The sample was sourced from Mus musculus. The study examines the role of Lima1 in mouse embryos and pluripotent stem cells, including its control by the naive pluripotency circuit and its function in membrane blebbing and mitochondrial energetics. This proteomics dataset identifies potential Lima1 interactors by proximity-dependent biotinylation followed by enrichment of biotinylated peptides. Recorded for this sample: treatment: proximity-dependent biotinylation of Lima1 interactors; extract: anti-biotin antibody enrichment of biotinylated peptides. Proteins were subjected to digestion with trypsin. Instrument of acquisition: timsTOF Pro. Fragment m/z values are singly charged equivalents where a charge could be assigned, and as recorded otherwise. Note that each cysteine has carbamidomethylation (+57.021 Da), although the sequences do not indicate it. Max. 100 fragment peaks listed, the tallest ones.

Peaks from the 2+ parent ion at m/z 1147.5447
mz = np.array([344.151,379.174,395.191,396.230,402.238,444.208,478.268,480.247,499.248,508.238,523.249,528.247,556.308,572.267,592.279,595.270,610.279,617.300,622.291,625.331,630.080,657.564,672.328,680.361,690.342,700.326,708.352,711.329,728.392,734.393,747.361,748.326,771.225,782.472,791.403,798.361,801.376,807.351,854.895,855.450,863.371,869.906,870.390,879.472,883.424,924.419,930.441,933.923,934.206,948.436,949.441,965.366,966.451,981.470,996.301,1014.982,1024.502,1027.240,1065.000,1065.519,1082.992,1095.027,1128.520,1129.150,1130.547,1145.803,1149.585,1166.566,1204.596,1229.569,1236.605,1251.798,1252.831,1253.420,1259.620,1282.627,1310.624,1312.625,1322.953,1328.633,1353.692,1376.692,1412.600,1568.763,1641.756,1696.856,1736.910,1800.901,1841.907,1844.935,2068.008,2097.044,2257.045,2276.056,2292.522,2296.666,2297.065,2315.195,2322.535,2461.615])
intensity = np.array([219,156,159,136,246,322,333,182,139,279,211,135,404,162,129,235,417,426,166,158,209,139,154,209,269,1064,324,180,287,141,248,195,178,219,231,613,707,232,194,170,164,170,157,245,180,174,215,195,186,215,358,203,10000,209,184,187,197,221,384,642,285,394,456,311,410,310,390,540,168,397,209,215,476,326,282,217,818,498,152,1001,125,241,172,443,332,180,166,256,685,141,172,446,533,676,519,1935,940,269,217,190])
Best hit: ISCRASGYAFSKSWM[Oxidation]NWVK (prob. 60%)
Peak annotations: b9 at 966.451, b12 at 1328.633, b13^2 at 708.352, b14^2 at 801.376, y7-NH3 at 949.441, b4-H2O at 499.248, b9-H2O at 948.436, b12-H2O at 1310.624